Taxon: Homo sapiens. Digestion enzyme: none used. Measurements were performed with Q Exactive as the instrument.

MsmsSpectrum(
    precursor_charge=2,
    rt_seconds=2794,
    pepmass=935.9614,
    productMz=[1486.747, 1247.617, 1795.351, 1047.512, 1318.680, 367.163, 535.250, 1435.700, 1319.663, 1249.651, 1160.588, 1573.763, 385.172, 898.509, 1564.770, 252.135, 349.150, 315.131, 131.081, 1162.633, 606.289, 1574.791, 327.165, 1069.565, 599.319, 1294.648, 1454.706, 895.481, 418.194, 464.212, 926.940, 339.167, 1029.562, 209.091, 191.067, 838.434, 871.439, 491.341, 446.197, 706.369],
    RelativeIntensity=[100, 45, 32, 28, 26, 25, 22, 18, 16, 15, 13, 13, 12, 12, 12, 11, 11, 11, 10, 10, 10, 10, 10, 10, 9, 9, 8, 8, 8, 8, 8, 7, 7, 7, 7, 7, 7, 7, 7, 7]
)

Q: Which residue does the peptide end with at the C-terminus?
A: That is glycine (G).

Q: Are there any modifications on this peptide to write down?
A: None to report.

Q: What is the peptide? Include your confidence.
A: EPASPAASISRLSGEQVDG
Confidence in the match: confident

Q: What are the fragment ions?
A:
y2	191.067
y4	418.194
y10	1047.512
y11	1160.588
y12	1247.617
y13	1318.680
y15	1486.747
y16	1573.763
y18++	871.439
b4	385.172
b2-H2O	209.091
b4-H2O	367.163
b5-H2O	464.212
b6-H2O	535.250
b7-H2O	606.289
b12-H2O	1162.633
b13-H2O	1249.651
b15-H2O	1435.700
b16-NH3	1564.770
prec-H2O++	926.940
internal GEQ	315.131
internal ASPA	327.165